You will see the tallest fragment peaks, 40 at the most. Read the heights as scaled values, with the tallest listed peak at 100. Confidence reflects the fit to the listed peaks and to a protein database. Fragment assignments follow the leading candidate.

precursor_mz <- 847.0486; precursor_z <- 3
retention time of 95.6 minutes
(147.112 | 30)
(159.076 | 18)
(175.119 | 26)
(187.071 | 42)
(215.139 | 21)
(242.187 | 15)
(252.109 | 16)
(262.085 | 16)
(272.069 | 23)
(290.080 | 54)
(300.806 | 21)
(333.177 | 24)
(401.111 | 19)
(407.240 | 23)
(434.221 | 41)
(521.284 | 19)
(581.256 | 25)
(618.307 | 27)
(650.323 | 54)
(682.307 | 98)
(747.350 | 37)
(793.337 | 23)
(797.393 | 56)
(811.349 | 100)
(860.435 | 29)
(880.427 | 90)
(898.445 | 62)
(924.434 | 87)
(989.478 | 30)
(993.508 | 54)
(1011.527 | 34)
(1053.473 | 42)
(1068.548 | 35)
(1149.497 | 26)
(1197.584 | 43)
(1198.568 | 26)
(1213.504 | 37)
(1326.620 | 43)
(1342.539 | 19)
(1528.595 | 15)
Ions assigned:
147.112 → y1 +K
333.177 → y3 +GE
434.221 → y4 +T
581.256 → y5 +M[Oxidation]
682.307 → y6 +T
811.349 → y7 +E
924.434 → y8 +L
1053.473 → y9 +E
1213.504 → y10 +C[Carbamidomethyl]
1342.539 → y11 +E
1528.595 → y13 +GE
407.240 → b3 +VIH[Carbamidomethyl]
521.284 → b4 +N
650.323 → b5 +E
797.393 → b6 +F
898.445 → b7 +T
1011.527 → b8 +L
1068.548 → b9 +G
1197.584 → b10 +E
1326.620 → b11 +E
618.307 → y6-CH4SO
747.350 → y7-CH4SO
793.337 → y7-H2O
860.435 → y8-CH4SO
989.478 → y9-CH4SO
880.427 → b7-H2O
993.508 → b8-H2O
159.076 → int(TG)
187.071 → int(GE)
215.139 → int(TL)
262.085 → int(EC[Carbamidomethyl]-CO)
272.069 → int(EC[Carbamidomethyl]-H2O)
290.080 → int(EC[Carbamidomethyl])
Putative peptide: VIH[Carbamidomethyl]NEFTLGEEC[Carbamidomethyl]ELETM[Oxidation]TGEK
Probability correct: 65%
Competing matches: [Carbamidomethyl]-VIHNEFTLGEEC[Carbamidomethyl]ELETM[Oxidation]TGEK, 10%; anything else, 25%
The fragments leave the site open.

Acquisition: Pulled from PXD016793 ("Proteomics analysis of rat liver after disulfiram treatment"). Organism of origin: Rattus norvegicus. The study asks how long-term dietary disulfiram changes the liver proteome in relation to its anti-obesity effects. Male Sprague-Dawley rats were fed standard diet alone or supplemented with a low or high dose of disulfiram for 12 weeks (8 per group). Livers were analysed by label-free proteomics. Enzyme used for proteolysis: trypsin. Instrument used: Q Exactive. Fragmentation used: HCD.